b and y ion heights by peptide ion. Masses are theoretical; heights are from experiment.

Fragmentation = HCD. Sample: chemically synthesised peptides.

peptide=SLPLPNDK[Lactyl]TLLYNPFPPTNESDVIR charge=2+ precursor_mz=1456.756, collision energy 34
175.119 211 = y1+
201.123 84 = b2+
288.203 187 = y2+
298.176 131 = b3+
387.271 124 = y3+
589.330 61 = y5+
832.416 74 = y7+
1030.516 146 = y9+
1127.569 999 = y10+
1274.638 69 = y11+
1371.690 659 = y12+
1485.733 339 = y13+
1648.797 246 = y14+
1761.881 129 = y15+

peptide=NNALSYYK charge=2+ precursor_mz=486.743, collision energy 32
147.113 782 = y1+
229.093 681 = b2+
280.639 2 = y4++
300.130 409 = b3+
310.176 697 = y2+
473.239 327 = y3+
500.246 8 = b5+
560.271 999 = y4+
673.356 744 = y5+
744.393 643 = y6+
858.436 90 = y7+

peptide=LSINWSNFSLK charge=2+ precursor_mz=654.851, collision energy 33
147.113 325 = y1+
201.123 608 = b2+
260.197 130 = y2+
314.207 61 = b3+
347.229 227 = y3+
428.250 65 = b4+
494.297 137 = y4+
608.340 190 = y5+
695.372 760 = y6+
881.452 682 = y7+
995.495 999 = y8+
1108.579 287 = y9+
1195.611 337 = y10+

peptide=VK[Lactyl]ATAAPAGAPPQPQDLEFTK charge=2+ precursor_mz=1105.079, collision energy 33
147.113 29 = y1+
248.160 36 = y2+
300.192 288 = b2+
371.229 204 = b3+
395.229 57 = y3+
472.277 49 = b4+
524.271 30 = y4+
543.314 102 = b5+
614.351 108 = b6+
637.356 46 = y5+
650.333 99 = y11++
752.383 38 = y6+
798.407 17 = y15++
839.462 25 = b9+
910.499 29 = b10+
977.494 486 = y8+
1202.605 120 = y10+
1299.658 999 = y11+
1370.695 40 = y12+
1427.717 77 = y13+
1498.754 41 = y14+
1595.806 426 = y15+
1666.844 59 = y16+
1737.881 18 = y17+

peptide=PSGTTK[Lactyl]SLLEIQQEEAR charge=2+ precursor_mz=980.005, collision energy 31
175.119 400 = y1+
185.092 261 = b2+
242.114 201 = b3+
246.156 344 = y2+
343.161 447 = b4+
375.199 238 = y3+
444.209 120 = b5+
479.266 14 = b9++
504.241 183 = y4+
558.288 18 = y9++
632.300 332 = y5+
644.325 269 = b6+
658.346 19 = y11++
731.357 125 = b7+
758.404 9 = y12++
760.358 732 = y6+
844.441 154 = b8+
873.442 672 = y7+
931.479 26 = y16++
957.525 171 = b9+
1002.485 879 = y8+
1086.568 121 = b10+
1115.569 999 = y9+
1199.652 38 = b11+
1228.653 484 = y10+
1315.685 899 = y11+
1327.710 16 = b12+
1455.769 6 = b13+
1515.801 294 = y12+
1616.849 151 = y13+
1713.854 8 = b15+
1717.897 23 = y14+
1861.950 24 = y16+

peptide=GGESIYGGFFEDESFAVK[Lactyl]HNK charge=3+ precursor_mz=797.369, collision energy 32
115.050 446 = b2+
131.081 37 = y2++
147.113 216 = y1+
244.093 501 = b3+
261.156 293 = y2+
331.125 444 = b4+
398.215 999 = y3+
444.209 191 = b5+
598.331 692 = y4+
623.807 81 = y10++
664.294 11 = b7+
688.328 186 = y11++
697.399 121 = y5+
761.862 243 = y12++
768.436 547 = y6+
835.396 62 = y13++
863.907 56 = y14++
892.418 448 = y15++
915.505 108 = y7+
973.950 191 = y16++
1002.537 430 = y8+
1074.008 30 = y18++
1122.498 30 = b20++
1131.579 190 = y9+
1246.606 315 = y10+
1375.649 259 = y11+
1522.717 162 = y12+
1726.807 20 = y14+
1783.829 6 = y15+

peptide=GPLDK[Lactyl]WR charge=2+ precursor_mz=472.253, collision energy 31
155.081 958 = b2+
175.119 148 = y1+
268.166 83 = b3+
338.674 3 = y4++
361.198 184 = y2+
383.193 71 = b4+
395.216 16 = y5++
443.743 357 = y6++
561.314 367 = y3+
583.309 30 = b5+
676.341 999 = y4+
769.388 5 = b6+
789.425 853 = y5+
886.478 14 = y6+

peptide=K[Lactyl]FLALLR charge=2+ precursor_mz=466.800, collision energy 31
175.119 260 = y1+
288.203 450 = y2+
293.208 2 = y5++
323.202 6 = b5++
348.192 216 = b2+
366.742 3 = y6++
401.287 139 = y3+
461.276 147 = b3+
472.324 451 = y4+
585.408 999 = y5+
645.397 9 = b5+
732.477 468 = y6+

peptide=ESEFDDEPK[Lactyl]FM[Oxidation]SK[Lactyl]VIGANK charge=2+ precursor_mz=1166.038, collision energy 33
147.113 311 = y1+
217.082 375 = b2+
261.156 433 = y2+
332.193 208 = y3+
346.124 207 = b3+
389.214 999 = y4+
502.298 383 = y5+
601.367 348 = y6+
740.397 184 = y12++
1479.788 451 = y12+

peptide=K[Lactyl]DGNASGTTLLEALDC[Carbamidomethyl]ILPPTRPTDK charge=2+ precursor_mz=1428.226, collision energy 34
262.140 8 = y2+
316.150 58 = b2+
363.187 4 = y3+
373.172 33 = b3+
460.240 34 = y4+
487.215 65 = b4+
558.252 97 = b5+
616.341 27 = y5+
645.284 28 = b6+
702.305 19 = b7+
717.389 7 = y6+
803.353 13 = b8+
814.442 96 = y7+
904.401 16 = b9+
911.495 999 = y8+
1017.485 25 = b10+
1024.579 158 = y9+
1130.569 21 = b11+
1137.663 28 = y10+
1259.611 18 = b12+
1330.649 14 = b13+
1525.804 11 = y13+
1558.760 8 = b15+

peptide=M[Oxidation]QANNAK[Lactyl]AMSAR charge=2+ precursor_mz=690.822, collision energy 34
175.119 184 = y1+
246.156 97 = y2+
276.101 465 = b2+
333.188 318 = y3+
347.138 338 = b3+
461.181 55 = b4+
464.229 309 = y4+
535.266 671 = y5+
575.224 24 = b5+
646.261 46 = b6+
735.382 534 = y6+
806.419 478 = y7+
920.462 427 = y8+
1034.505 948 = y9+
1105.542 999 = y10+
1233.600 99 = y11+

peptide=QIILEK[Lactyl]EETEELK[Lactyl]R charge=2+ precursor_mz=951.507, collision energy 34
175.119 999 = y1+
242.150 817 = b2+
355.234 365 = b3+
375.235 194 = y2+
488.319 127 = y3+
617.362 200 = y4+
746.404 116 = y5+
847.452 443 = y6+
976.495 369 = y7+
1105.537 731 = y8+
1156.610 178 = b9+
1305.653 595 = y9+
1414.695 82 = b11+
1434.696 689 = y10+
1547.780 734 = y11+
1660.864 385 = y12+

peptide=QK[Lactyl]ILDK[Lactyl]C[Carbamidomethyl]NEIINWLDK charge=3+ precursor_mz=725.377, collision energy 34
147.113 242 = y1+
262.140 400 = y2+
329.182 518 = b2+
375.224 358 = y3+
442.266 375 = b3+
555.350 136 = b4+
561.303 324 = y4+
670.377 236 = b5+
675.346 519 = y5+
788.430 999 = y6+
870.493 198 = b6+
901.514 510 = y7+
1030.557 179 = y8+
1144.600 176 = y9+